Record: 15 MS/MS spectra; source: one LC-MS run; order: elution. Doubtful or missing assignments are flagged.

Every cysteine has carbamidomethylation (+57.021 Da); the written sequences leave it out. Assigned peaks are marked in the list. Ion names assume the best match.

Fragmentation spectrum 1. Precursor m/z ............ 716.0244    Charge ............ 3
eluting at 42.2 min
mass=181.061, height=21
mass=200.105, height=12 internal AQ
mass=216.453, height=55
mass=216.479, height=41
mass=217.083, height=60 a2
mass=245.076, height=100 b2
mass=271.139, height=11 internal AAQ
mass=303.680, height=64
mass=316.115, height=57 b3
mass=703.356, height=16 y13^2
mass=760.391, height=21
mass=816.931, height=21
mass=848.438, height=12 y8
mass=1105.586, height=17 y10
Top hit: DEAAQIIDNAKETGKAQESK - high

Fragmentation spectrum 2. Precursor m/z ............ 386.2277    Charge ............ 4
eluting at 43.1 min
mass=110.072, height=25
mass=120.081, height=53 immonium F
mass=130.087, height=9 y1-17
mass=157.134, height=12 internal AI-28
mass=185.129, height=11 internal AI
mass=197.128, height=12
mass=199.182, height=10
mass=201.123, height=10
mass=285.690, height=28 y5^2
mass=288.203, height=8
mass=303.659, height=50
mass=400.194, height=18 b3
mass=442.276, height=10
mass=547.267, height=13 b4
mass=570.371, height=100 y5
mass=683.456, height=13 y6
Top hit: NREFQAILPIRGK - high

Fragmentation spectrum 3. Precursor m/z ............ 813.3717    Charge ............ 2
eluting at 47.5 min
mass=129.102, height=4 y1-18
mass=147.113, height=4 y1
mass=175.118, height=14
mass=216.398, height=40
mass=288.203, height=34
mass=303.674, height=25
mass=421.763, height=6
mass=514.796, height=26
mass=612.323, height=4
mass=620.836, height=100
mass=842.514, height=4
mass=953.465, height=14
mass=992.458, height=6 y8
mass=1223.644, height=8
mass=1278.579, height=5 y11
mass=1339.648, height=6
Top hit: ISM[Oxidation]GTQEEMEEVVK - low

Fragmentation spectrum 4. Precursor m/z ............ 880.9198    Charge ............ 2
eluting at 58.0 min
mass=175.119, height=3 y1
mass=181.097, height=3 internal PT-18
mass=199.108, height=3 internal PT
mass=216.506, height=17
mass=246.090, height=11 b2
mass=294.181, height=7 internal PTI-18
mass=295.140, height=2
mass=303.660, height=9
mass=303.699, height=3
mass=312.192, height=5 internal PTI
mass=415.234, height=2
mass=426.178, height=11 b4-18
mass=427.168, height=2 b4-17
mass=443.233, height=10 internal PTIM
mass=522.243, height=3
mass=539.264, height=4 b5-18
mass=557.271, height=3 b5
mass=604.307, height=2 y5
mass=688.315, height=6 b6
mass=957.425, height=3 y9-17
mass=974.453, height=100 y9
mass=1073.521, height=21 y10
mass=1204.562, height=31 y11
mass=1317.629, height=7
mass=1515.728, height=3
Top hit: MNPTIMVPGSEATQER - high

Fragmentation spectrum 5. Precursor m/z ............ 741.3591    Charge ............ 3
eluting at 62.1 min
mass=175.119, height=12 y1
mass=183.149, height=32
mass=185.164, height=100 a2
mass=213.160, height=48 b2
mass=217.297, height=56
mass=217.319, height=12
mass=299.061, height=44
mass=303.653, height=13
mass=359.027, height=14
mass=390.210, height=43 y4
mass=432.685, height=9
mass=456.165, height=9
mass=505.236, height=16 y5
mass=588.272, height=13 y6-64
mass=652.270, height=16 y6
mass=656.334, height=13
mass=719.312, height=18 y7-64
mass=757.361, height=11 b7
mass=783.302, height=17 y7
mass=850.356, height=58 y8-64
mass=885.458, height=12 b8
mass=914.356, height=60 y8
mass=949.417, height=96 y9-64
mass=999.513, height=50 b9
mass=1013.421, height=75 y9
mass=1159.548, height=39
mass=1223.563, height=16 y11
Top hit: LVETQDAKNPIVMMM[Oxidation]DSGAR - high

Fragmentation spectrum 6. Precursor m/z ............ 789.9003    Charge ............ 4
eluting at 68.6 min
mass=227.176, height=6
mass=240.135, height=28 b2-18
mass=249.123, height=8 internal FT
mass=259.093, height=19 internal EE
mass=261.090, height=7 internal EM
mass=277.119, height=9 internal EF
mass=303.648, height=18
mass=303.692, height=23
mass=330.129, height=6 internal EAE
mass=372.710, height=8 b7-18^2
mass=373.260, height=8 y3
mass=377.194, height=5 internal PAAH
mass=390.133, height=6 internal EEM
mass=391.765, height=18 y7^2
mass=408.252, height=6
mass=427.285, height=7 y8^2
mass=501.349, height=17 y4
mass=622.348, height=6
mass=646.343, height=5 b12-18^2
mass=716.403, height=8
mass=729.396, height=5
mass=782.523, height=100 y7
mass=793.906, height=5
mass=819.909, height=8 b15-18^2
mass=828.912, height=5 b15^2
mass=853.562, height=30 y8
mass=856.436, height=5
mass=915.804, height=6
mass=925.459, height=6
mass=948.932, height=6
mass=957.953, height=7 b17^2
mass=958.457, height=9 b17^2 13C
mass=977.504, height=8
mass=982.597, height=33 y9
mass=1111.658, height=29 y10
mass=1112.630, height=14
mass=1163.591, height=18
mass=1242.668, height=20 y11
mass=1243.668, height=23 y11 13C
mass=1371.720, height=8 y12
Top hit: EKKPAAHVFTAEFEAEEMEEAPAIKVVR - high

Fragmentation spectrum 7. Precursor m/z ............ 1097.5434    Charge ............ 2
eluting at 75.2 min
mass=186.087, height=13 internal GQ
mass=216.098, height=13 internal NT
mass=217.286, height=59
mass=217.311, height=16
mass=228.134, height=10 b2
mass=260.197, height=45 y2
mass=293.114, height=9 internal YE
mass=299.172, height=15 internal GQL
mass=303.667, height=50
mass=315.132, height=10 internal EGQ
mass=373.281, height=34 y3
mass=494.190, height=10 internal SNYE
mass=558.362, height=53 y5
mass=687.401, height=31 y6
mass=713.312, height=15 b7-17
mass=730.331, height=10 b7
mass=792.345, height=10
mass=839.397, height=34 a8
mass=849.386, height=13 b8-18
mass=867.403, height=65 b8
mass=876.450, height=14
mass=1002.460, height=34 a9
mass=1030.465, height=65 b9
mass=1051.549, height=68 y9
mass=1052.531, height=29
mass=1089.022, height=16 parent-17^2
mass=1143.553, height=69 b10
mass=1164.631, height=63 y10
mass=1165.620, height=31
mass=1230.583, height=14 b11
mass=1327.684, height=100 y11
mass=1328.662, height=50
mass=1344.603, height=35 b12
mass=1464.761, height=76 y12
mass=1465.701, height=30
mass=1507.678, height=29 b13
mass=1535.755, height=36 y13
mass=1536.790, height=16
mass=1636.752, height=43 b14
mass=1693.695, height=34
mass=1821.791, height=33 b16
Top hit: LNTDNTAHYISNYEGQLLK - very high

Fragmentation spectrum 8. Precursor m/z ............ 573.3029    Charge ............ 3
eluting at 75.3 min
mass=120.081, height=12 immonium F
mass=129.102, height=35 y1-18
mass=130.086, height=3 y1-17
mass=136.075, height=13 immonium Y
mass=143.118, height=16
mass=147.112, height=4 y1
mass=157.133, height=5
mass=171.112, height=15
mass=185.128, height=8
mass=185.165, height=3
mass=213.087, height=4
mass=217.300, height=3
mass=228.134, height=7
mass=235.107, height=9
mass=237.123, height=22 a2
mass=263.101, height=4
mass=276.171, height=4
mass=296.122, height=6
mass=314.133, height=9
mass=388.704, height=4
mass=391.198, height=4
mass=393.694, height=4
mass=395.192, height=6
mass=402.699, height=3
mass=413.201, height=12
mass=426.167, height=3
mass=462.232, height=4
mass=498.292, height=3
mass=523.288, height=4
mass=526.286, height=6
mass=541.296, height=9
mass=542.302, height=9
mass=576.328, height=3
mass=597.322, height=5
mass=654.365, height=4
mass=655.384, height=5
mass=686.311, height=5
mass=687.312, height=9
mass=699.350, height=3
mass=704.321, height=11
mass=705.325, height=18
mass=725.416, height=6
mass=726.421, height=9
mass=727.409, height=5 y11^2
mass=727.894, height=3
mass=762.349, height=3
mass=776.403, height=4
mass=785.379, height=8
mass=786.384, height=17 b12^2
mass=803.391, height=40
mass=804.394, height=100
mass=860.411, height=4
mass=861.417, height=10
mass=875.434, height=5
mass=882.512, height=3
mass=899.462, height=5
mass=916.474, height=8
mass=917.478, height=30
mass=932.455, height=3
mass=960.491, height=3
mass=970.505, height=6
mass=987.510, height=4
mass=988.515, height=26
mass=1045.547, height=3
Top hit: TYFDYFKDKLLHK - low

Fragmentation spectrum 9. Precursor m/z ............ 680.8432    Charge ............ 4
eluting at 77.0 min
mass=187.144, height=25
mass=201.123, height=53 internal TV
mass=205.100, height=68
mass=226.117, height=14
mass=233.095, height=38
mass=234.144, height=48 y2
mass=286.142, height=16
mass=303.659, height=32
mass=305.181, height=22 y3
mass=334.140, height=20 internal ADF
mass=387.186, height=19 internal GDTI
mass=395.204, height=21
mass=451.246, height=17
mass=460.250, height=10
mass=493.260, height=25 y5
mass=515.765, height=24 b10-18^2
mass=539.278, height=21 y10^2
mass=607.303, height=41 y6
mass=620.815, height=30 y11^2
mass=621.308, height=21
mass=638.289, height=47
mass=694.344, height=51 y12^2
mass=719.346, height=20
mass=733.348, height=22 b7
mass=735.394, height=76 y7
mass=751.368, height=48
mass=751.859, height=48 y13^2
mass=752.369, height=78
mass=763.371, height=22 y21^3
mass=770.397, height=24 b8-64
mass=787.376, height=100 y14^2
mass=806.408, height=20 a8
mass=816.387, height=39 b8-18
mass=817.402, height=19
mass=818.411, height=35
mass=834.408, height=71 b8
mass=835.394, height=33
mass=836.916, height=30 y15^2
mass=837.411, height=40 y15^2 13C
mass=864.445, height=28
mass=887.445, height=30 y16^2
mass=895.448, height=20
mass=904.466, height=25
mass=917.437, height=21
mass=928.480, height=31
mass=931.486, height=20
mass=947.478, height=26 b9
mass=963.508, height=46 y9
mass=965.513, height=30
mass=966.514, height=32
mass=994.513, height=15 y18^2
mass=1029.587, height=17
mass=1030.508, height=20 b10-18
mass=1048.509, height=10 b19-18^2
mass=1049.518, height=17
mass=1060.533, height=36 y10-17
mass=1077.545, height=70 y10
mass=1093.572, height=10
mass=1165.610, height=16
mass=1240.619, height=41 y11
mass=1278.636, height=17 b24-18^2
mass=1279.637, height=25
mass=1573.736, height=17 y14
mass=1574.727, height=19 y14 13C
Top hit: IATM[Oxidation]KGDTITVADFYNEVKNSTASK - very high

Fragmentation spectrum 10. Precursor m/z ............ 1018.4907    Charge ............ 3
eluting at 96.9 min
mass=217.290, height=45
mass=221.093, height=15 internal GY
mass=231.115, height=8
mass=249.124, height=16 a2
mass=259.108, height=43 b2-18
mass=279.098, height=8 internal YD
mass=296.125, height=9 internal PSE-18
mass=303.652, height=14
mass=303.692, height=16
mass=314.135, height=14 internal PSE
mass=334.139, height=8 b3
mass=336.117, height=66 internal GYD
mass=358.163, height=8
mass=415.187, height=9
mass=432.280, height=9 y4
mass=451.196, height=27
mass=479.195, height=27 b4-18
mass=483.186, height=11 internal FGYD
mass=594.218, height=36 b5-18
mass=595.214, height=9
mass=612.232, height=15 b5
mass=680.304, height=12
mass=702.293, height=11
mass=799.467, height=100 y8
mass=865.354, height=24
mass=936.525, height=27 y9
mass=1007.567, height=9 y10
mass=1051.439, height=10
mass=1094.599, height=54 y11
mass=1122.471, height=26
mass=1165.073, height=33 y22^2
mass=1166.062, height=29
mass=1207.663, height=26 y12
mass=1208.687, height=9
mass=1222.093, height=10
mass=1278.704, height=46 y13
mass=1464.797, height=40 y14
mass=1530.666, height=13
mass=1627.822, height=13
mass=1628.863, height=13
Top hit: EFGYDIPSETTGEYWAISAHPNGVSVVK - high

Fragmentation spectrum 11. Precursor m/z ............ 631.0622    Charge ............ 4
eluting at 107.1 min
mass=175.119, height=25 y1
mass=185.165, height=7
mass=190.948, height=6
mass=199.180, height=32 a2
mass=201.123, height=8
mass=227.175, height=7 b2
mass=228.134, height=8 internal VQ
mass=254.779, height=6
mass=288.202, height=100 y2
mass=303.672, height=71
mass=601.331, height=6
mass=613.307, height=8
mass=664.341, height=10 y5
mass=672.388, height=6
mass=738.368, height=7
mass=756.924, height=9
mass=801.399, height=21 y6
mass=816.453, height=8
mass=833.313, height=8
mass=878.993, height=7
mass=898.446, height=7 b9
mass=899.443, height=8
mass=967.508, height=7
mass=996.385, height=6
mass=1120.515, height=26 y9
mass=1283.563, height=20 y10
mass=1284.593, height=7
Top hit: LIGDPTETALVQYGFDHNFDIR - high

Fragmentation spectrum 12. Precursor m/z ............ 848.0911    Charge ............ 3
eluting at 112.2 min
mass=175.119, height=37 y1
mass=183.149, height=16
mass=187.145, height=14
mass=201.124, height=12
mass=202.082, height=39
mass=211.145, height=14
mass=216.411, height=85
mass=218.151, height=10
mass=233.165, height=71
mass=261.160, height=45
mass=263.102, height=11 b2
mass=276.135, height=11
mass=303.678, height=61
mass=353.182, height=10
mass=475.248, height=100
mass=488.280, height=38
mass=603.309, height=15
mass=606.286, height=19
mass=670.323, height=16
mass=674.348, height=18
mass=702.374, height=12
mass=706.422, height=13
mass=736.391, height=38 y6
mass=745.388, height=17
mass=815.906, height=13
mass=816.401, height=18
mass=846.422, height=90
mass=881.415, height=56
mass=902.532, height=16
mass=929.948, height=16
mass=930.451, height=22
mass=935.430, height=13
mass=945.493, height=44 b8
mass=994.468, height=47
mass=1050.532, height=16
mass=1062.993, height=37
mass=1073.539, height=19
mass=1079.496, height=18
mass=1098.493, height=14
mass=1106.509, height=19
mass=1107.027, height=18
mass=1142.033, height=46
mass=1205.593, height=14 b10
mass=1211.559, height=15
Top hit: DFDLILLDLM[Oxidation]LPEM[Oxidation]DGYEVIR - high

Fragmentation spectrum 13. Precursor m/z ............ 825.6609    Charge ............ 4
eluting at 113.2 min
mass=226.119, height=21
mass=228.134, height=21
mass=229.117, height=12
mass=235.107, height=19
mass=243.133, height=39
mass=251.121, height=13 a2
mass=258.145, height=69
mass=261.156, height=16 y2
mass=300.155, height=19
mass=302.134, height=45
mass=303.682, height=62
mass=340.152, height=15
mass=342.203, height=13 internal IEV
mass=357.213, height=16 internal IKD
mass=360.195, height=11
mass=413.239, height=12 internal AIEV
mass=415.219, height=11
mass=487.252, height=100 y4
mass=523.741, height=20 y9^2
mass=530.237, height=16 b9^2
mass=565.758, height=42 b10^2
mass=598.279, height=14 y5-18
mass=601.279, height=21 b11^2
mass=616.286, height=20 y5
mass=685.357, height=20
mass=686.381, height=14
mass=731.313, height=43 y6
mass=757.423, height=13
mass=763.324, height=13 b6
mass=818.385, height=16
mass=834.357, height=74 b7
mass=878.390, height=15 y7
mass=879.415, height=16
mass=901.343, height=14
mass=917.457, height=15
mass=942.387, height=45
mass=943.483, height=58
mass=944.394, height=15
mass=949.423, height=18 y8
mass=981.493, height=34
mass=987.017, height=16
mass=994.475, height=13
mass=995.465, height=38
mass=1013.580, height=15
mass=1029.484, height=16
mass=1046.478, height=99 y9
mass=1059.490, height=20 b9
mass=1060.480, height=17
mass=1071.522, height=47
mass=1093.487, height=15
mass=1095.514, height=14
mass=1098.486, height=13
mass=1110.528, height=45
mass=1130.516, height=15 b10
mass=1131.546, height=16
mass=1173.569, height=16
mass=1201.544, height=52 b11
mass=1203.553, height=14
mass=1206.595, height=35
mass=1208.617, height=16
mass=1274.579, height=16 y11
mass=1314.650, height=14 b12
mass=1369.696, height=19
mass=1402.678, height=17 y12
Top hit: FMAEHFAPQAAIEVLEIKDLPAFDEPENK - very high

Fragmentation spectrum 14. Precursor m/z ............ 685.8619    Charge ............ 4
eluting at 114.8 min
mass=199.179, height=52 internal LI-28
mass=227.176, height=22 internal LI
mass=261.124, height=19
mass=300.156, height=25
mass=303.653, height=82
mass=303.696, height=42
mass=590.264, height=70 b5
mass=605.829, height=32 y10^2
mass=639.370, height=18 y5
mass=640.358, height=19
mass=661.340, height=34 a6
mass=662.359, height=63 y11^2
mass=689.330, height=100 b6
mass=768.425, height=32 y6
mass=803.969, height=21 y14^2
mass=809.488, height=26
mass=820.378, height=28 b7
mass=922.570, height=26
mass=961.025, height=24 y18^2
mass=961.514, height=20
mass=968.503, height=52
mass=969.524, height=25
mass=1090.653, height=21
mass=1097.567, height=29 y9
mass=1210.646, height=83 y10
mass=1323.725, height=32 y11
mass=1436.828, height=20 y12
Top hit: DRNGFVMGEGAAVLILESLEHAQKR - high

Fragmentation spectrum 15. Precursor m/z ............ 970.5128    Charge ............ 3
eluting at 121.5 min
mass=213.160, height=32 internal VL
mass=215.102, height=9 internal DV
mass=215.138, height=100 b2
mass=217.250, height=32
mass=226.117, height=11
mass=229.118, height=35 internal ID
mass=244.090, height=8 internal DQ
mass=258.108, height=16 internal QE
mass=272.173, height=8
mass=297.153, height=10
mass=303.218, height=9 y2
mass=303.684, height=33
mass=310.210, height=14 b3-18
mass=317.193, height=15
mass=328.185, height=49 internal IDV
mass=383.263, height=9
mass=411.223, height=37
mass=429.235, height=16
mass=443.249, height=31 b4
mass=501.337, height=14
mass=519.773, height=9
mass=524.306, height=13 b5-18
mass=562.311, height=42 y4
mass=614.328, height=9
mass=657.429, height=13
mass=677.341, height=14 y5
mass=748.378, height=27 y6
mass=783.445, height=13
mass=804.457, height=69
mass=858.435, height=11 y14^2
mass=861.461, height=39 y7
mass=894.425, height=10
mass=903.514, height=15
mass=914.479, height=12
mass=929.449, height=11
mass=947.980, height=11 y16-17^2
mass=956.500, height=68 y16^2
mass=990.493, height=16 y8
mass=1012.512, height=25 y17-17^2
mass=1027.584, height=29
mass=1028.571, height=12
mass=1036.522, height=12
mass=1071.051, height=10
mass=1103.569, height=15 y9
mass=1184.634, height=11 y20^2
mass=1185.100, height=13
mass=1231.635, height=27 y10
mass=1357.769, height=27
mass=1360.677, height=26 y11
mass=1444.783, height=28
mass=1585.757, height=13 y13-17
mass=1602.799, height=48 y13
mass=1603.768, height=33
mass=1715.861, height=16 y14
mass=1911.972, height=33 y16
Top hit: TIIDVLDVEPVLNQEQLELADQMRK - very high

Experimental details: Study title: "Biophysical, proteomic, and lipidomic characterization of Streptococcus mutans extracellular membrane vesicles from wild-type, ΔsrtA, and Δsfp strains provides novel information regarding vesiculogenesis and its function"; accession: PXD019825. The material is from Streptococcus mutans serotype C. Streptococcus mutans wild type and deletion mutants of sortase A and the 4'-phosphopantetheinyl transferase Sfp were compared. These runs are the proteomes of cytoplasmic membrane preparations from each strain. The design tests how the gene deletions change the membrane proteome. The sample: material: cytoplasmic membrane; medium: Terleckyj defined medium; genotype: wild type. The digestion used trypsin. Acquired on Q Exactive HF.